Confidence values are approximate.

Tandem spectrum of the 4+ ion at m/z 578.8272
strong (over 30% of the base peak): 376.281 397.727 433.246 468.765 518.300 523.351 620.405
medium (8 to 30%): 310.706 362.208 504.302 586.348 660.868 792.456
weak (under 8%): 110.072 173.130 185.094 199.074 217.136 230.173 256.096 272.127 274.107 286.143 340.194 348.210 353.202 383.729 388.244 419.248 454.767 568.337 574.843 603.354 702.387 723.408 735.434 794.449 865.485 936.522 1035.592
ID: (+229.16)-GTPTHAAAVIGDTVGDPFK(+229.16)
Confidence in the match: almost certain, 99%
Theoretical neutral mass: 2311.2578 Da
Share of listed intensity explained: 93%
Bond coverage: 15 of 18
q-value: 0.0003
From protein: Putative K(+)-stimulated pyrophosphate-energized sodium pump (hppA, B8FXV7)
Protein positions: 627-645
Species: Desulfitobacterium hafniense
Precursor neutral mass: 2311.280 Da
Explained peaks: {"468.765": "b_8++", "433.246": "b_7++", "620.405": "y_3", "397.727": "b_6++", "523.351": "y_2", "518.300": "b_9++", "376.281": "y_1", "310.706": "y_3++", "362.208": "b_5++", "586.348": "b_4", "660.868": "b_12++", "792.456": "y_5", "110.072": "immonium H", "230.173": "tag ion", "574.843": "b_10++", "353.202": "b_5-H2O++", "723.408": "b_5", "702.387": "b_13-H2O++", "794.449": "b_6", "936.522": "b_8", "256.096": "internal GDT-H2O", "388.244": "b_2", "865.485": "b_7", "568.337": "b_4-H2O", "1035.592": "b_9", "735.434": "y_4", "603.354": "b_11++", "274.107": "internal GDT", "286.143": "internal IGD", "272.127": "internal VGD"}

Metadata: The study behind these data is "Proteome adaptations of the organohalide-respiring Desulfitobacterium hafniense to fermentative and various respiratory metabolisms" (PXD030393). Sample source (organism): Desulfitobacterium hafniense DCB-2. Recorded for this sample: strain: DCB-2; material: cells; extract: OFF-Gel peptide fraction; fraction: 05. enzyme=trypsin. These are HCD spectra acquired on Orbitrap Fusion Lumos.